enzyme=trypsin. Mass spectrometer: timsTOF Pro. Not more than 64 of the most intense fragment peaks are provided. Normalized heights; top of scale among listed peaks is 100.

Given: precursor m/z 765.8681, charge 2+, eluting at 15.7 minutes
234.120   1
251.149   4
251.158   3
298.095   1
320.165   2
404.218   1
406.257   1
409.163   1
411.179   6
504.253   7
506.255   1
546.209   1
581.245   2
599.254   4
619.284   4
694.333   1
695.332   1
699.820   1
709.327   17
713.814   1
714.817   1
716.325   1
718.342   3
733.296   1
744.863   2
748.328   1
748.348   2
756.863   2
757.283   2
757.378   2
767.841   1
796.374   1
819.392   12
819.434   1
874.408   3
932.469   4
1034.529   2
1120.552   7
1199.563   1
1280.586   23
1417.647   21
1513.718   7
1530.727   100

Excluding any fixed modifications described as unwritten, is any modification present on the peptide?
Yes. Modification list: carbamidomethylation on C3.

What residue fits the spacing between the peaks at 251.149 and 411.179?
The difference is 160.030, which corresponds to cysteine (C) with carbamidomethylation, residue mass 160.031.

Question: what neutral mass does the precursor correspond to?
1529.722 Da = 2 × (m/z − 1.00728).

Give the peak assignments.
y4	504.25
y5	619.28
y6	718.34
y7	819.39
y8	932.47
y10	1120.55
y11	1280.59
y12	1417.65
y12^2	709.33
b2	251.15
b3	411.18
b5	599.25
b5-H2O	581.25
b6-H2O	694.33
precursor-H2O^2	756.86
precursor	1530.73
int HC(cam)	298.10

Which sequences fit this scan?
LHC(cam)STLTVDNSQR
Match probability: 99%